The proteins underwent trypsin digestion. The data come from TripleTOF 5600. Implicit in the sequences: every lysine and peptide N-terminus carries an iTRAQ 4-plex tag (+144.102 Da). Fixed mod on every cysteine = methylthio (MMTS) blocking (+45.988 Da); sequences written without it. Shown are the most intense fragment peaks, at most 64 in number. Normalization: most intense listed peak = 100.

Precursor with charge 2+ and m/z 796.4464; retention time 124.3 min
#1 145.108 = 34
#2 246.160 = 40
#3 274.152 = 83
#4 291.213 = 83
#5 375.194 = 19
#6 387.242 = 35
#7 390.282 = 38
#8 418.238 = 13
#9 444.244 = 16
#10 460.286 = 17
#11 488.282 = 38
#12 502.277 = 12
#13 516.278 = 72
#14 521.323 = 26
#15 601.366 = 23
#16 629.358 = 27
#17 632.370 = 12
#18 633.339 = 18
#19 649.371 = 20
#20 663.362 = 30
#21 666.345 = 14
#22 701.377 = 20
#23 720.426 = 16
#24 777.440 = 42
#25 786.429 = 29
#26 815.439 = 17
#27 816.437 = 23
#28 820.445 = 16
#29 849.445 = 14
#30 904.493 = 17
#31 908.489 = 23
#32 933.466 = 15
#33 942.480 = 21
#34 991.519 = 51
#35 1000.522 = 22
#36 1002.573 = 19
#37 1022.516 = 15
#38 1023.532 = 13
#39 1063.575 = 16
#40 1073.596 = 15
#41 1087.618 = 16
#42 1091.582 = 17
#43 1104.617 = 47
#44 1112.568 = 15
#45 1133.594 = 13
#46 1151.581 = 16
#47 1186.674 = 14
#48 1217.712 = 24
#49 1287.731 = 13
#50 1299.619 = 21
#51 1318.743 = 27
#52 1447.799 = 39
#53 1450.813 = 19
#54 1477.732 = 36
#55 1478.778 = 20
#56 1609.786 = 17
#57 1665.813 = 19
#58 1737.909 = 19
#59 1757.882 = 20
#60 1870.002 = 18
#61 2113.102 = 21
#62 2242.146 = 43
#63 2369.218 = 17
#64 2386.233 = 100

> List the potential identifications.
ETLLSQIAFAAQR 0.99

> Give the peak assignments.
{"274.152": "b1+", "991.519": "y9+", "1104.617": "y10+", "246.160": "a1+", "488.282": "b3+", "145.108": "cleaved tag", "663.362": "y6+", "1318.743": "y12+", "1217.712": "y11+", "601.366": "b4+", "375.194": "b2+", "460.286": "a3+", "904.493": "y8+", "444.244": "y8-NH3++"}

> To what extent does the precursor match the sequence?
Against the calculated m/z of 796.4498, the error is -4.3 ppm.

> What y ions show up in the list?
y6, y8, y9, y10, y11 and y12.

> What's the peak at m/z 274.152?
The signal at m/z 274.152 is annotated b1+: the first residue (E), charge 1+.

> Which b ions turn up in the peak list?
b1, b2, b3 and b4.